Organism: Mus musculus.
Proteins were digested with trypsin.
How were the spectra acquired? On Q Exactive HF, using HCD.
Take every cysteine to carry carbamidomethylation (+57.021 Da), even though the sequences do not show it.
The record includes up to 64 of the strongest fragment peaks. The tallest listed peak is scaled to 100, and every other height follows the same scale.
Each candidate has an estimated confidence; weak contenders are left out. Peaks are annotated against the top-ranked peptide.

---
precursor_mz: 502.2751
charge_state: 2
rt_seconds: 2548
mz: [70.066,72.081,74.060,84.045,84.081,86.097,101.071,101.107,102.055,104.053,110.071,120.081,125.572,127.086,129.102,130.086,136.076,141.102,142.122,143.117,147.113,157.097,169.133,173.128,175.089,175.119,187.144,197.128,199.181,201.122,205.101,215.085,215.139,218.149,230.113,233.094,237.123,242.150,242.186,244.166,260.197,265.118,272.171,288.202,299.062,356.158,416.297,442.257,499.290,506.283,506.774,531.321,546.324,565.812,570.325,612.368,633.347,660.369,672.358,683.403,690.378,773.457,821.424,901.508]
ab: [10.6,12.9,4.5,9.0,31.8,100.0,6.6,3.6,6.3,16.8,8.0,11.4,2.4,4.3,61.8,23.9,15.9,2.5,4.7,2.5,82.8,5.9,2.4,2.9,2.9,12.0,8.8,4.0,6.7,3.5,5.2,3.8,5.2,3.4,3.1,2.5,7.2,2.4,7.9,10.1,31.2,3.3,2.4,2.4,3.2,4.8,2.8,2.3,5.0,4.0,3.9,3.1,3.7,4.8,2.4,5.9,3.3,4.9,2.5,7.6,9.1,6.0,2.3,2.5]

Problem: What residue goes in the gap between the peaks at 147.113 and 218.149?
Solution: The spacing of 71.036 matches alanine (A), whose residue mass is 71.037.

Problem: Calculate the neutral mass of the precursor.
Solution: Using (m/z − 1.00728) × 2, the mass is 1002.536 Da.

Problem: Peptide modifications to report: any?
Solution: None.

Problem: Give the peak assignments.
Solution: 147.113: y1, 218.149: y2, 546.324: y5, 690.378: y7, 129.102: y1-H2O, 130.086: y1-NH3, 201.122: y2-NH3, 215.139: a2, 72.081: immonium V, 74.060: immonium T, 84.045: immonium E-H2O, 84.081: immonium K-NH3, 86.097: immonium L/I, 101.071: immonium Q, 101.107: immonium K, 102.055: immonium E

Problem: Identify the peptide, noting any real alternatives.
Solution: LEAGSTQVAK (high)

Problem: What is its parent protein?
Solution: Storkhead-box protein 1 (Stox1, B2RQL2), residues 555 to 564.

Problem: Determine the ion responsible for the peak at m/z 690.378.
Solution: Peak m/z 690.378 -> y7: the last 7 residues (GSTQVAK), charge 1+.